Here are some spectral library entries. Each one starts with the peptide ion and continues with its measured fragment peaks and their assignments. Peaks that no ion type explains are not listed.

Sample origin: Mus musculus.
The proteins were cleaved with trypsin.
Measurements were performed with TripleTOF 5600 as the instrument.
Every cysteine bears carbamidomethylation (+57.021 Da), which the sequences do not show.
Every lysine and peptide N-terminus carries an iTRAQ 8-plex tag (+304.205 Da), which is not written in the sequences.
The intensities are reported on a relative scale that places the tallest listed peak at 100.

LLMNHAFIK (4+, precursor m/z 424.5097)
- 110.071 | 100 (Imm-H)
- 305.211 | 85 (whole tag)
- 323.145 | 12 (internal NHA)
- 383.149 | 22 (internal MNH)
- 418.296 | 63 (b1)
- 451.323 | 30 (y1)
- 454.185 | 14 (internal MNHA)
- 531.384 | 33 (b2)
- 564.409 | 15 (y2)
- 662.433 | 12 (b3)
- 711.464 | 13 (y3)
- 776.464 | 54 (b4)
- 782.502 | 13 (y4)
- 913.521 | 24 (b5)
Certainty: 0.99

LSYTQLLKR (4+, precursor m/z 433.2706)
- 136.073 | 100 (Imm-Y)
- 158.093 | 10 (y1-NH3)
- 175.117 | 29 (y1)
- 390.299 | 12 (a1)
- 418.290 | 63 (b1)
- 472.813 | 10 (y5-NH3^2+)
- 477.327 | 11 (a2)
- 487.310 | 46 (b2-H2O)
- 505.320 | 17 (b2)
- 590.386 | 9 (y2-NH3)
- 668.393 | 12 (b3)
- 720.497 | 25 (y3)
- 833.603 | 15 (y4)
- 961.646 | 26 (y5)
- 1062.673 | 28 (y6)
- 1225.757 | 13 (y7)
- 1312.790 | 26 (y8)
Certainty: 0.99